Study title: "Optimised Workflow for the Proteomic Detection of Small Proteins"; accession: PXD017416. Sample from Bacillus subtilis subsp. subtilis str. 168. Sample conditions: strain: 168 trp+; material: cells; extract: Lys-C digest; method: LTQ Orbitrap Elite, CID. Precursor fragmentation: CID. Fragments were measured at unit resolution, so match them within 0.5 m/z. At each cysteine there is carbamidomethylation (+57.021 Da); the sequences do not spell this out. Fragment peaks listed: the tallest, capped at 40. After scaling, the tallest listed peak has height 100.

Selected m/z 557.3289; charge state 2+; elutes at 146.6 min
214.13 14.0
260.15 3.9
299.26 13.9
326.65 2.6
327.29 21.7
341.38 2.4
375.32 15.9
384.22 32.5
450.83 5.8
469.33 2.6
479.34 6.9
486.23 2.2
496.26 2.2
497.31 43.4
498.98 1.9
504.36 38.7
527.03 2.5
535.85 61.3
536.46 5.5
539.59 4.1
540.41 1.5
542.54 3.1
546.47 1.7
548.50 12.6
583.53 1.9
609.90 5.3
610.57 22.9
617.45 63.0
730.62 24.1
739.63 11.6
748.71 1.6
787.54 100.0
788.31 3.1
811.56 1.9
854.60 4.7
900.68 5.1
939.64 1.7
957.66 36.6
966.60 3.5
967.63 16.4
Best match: [Carbamyl]-LGLGLIEDIK
P(correct): 90%
Chemical formula: C50H88N12O16
Monoisotopic mass: 1112.6441 Da
Precursor mass error: -0.8 ppm
Intensity explained: 81%
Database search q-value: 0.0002
Protein's organism: Bacillus subtilis
Peak assignments:
- 214.13: b2
- 260.15: y2
- 299.26: a3
- 327.29: b3
- 375.32: y3
- 384.22: b4
- 450.83: y8^2+
- 469.33: a5
- 486.23: y4-H2O
- 497.31: b5
- 504.36: y4
- 548.50: precursor-H2O^2+
- 610.57: b6
- 617.45: y5
- 730.62: y6
- 739.63: b7
- 787.54: y7
- 854.60: b8
- 900.68: y8
- 957.66: y9
- 967.63: b9